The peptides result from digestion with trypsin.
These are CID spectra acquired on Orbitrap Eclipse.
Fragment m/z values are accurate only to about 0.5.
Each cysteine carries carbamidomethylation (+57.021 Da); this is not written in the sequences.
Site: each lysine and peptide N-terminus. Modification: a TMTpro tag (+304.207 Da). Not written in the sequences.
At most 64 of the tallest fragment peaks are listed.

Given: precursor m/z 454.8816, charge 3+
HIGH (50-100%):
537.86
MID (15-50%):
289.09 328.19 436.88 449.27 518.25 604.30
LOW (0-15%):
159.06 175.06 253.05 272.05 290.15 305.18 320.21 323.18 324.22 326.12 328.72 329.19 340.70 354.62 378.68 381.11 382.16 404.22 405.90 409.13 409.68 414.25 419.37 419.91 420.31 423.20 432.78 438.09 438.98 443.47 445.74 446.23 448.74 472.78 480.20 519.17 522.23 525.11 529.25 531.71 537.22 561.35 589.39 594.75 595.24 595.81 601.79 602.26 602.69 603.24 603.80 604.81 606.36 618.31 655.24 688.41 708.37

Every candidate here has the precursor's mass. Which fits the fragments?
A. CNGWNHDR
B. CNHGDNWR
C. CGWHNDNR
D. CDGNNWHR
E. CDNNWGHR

CGWHNDNR, option C.

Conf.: 99%
Annotated peaks: immonium W at 159.06; y1 at 175.06; y2 at 289.09; y5²⁺ at 328.19; y3 at 404.22; b4²⁺ at 423.20; y4 at 518.25; y4 iso1 at 519.17; b2 at 522.23; b6²⁺ at 537.86; y5 at 655.24; b3 at 708.37